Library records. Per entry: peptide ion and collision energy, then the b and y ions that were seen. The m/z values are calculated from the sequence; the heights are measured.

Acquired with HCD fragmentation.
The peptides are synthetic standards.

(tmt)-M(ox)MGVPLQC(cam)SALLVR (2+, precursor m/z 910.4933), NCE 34
> 175.1190=45 y1+
> 274.1874=8 y2+
> 387.2714=5 y3+
> 500.3555=3 y4+
> 508.2461=11 b2+
> 565.2676=18 b3+
> 571.3926=5 y5+
> 578.8290=5 y10++
> 658.4246=5 y6+
> 664.3360=55 b4+
> 818.4553=11 y7+
> 874.4728=8 b6+
> 946.5139=5 y8+
> 1002.5314=8 b7+
> 1059.5979=5 y9+
> 1156.6506=100 y10+
> 1255.7191=3 y11+
> 1312.7406=18 y12+

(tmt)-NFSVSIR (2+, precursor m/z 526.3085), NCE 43
> 175.1190=100 y1+
> 288.2030=9 y2+
> 344.2131=33 b1+
> 375.2350=9 y3+
> 474.3035=7 y4+
> 491.2816=32 b2+
> 561.3355=13 y5+
> 578.3136=65 b3+
> 677.3820=32 b4+
> 708.4039=13 y6+
> 764.4140=33 b5+

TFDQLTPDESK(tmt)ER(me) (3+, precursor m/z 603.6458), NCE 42
> 189.1346=72 y1+
> 249.1234=36 b2+
> 318.1772=3 y2+
> 338.2212=3 y3++
> 364.1503=18 b3+
> 381.7372=17 y4++
> 446.2585=67 y5++
> 503.7720=9 y6++
> 552.2983=100 y7++
> 602.8222=46 y8++
> 659.3642=18 y9++
> 723.3935=6 y10++
> 762.4671=5 y4+
> 780.9070=9 y11++
> 891.5097=6 y5+
> 1103.5895=35 y7+
> 1204.6371=8 y8+

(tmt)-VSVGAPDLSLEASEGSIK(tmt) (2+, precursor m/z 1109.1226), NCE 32
> 329.2386=51 b1+
> 376.2757=56 y1+
> 416.2707=36 b2+
> 489.3598=15 y2+
> 515.3391=42 b3+
> 572.3605=42 b4+
> 576.3918=9 y3+
> 633.4133=42 y4+
> 643.3976=100 b5+
> 740.4504=1 b6+
> 762.4559=12 y5+
> 787.9274=6 y13++
> 849.4879=21 y6+
> 855.4774=49 b7+
> 920.5250=25 y7+
> 945.0069=2 y17++
> 968.5614=11 b8+
> 1049.5676=16 y8+
> 1055.5934=10 b9+
> 1162.6517=9 y9+
> 1168.6775=6 b10+
> 1249.6837=13 y10+
> 1297.7201=10 b11+
> 1362.7678=19 y11+
> 1368.7572=4 b12+
> 1455.7892=2 b13+
> 1477.7947=2 y12+
> 1574.8475=25 y13+
> 1584.8318=3 b14+
> 1645.8846=2 y14+
> 1702.9060=7 y15+
> 1728.8854=2 b16+
> 1801.9745=2 y16+
> 1889.0065=2 y17+

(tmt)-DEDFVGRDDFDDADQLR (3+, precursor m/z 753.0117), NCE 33
> 175.1190=67 y1+
> 288.2030=7 y2+
> 345.1971=19 b1+
> 416.2616=68 y3+
> 474.2397=13 b2+
> 524.7667=6 b7++
> 531.2885=6 y4+
> 582.2802=12 b8++
> 589.2667=100 b3+
> 602.3256=45 y5+
> 639.7936=31 b9++
> 711.8159=2 y12++
> 713.3278=5 b10++
> 717.3526=33 y6+
> 736.3351=46 b4+
> 770.8413=24 b11++
> 828.3548=47 b12++
> 832.3795=12 y7+
> 834.8843=21 y14++
> 835.4035=31 b5+
> 863.8734=8 b13++
> 892.4250=9 b6+
> 921.3868=32 b14++
> 956.9190=6 y16++
> 979.4479=28 y8+
> 985.4161=9 b15++
> 1041.9581=3 b16++
> 1094.4749=10 y9+
> 1209.5018=9 y10+

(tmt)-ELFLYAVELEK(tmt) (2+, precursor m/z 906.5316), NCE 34
> 359.2128=77 b1+
> 376.2757=81 y1+
> 472.2969=80 b2+
> 505.3183=41 y2+
> 618.4024=45 y3+
> 619.3653=100 b3+
> 732.4493=94 b4+
> 747.4450=57 y4+
> 846.5134=51 y5+
> 895.5127=68 b5+
> 917.5505=65 y6+
> 966.5498=66 b6+
> 1065.6182=39 b7+
> 1080.6139=72 y7+
> 1193.6979=37 y8+
> 1194.6608=47 b8+
> 1307.7449=14 b9+
> 1340.7664=34 y9+
> 1436.7875=17 b10+
> 1453.8503=24 y10+

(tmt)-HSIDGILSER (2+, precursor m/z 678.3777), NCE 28
> 175.1190=33 y1+
> 367.2291=27 b1+
> 370.2004=4 b5++
> 426.7425=4 b6++
> 454.2611=10 b2+
> 567.3452=6 b3+
> 674.3832=100 y6+
> 682.3721=87 b4+
> 739.3936=5 b5+
> 789.4101=6 y7+
> 852.4777=13 b6+
> 902.4942=9 y8+
> 965.5618=10 b7+
> 989.5262=34 y9+
> 1181.6364=13 b9+

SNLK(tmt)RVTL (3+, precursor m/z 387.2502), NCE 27
> 132.1019=27 y1+
> 202.0822=27 b2+
> 233.1496=15 y2+
> 414.7663=26 b5++
> 423.2921=51 y5++
> 464.3005=16 b6++
> 479.8342=100 y6++
> 488.3191=21 y4+
> 514.8243=27 b7++
> 536.8557=41 y7++

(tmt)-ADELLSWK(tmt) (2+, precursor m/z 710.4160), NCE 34
> 301.2073=30 b1+
> 376.2757=70 y1+
> 416.2343=100 b2+
> 545.2769=65 b3+
> 562.3550=45 y2+
> 649.3871=80 y3+
> 658.3609=65 b4+
> 762.4711=35 y4+
> 771.4450=55 b5+
> 858.4770=25 b6+
> 875.5552=20 y5+
> 1004.5978=20 y6+
> 1044.5563=5 b7+
> 1119.6248=10 y7+

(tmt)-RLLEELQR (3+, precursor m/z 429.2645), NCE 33
> 175.1190=72 y1+
> 193.6393=25 b1++
> 250.1813=12 b2++
> 303.1775=25 y2+
> 306.7234=5 b3++
> 371.2447=30 b4++
> 416.2616=48 y3+
> 435.7660=100 b5++
> 492.3080=60 b6++
> 545.3042=72 y4+
> 556.3373=44 b7++
> 674.3468=49 y5+
> 787.4308=14 y6+
> 870.5247=16 b5+
> 900.5149=14 y7+
> 983.6087=8 b6+

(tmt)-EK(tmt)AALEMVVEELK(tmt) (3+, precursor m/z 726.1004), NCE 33
> 245.1835=1 y2++
> 358.7390=2 b2++
> 376.2757=32 y1+
> 394.2575=4 b3++
> 423.7603=1 y5++
> 429.7761=15 b4++
> 486.3181=17 b5++
> 489.3598=26 y2+
> 550.8394=68 b6++
> 616.3597=94 b7++
> 618.4024=27 y3+
> 665.8939=100 b8++
> 715.4281=51 b9++
> 747.4450=43 y4+
> 779.9494=25 b10++
> 844.4707=16 b11++
> 846.5134=33 y5+
> 858.5449=1 b4+
> 901.0127=4 b12++
> 909.5442=1 y12++
> 945.5818=8 y6+
> 1076.6223=5 y7+
> 1100.6716=3 b6+
> 1205.6649=2 y8+
> 1231.7120=3 b7+
> 1330.7805=2 b8+

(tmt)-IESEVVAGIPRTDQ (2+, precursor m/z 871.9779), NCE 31
> 147.0764=3 y1+
> 262.1034=1 y2+
> 343.2543=41 b1+
> 363.1510=2 y3+
> 472.2969=36 b2+
> 519.2521=1 y4+
> 559.3289=10 b3+
> 616.3049=25 y5+
> 688.3715=31 b4+
> 690.9061=10 b11++
> 729.3890=4 y6+
> 741.4299=4 b12++
> 786.4105=16 y7+
> 787.4399=32 b5+
> 798.9434=100 b13++
> 857.4476=20 y8+
> 886.5083=22 b6+
> 956.5160=13 y9+
> 957.5454=20 b7+
> 1014.5669=21 b8+
> 1055.5844=11 y10+
> 1127.6510=15 b9+
> 1184.6270=3 y11+
> 1271.6591=12 y12+
> 1400.7015=11 y13+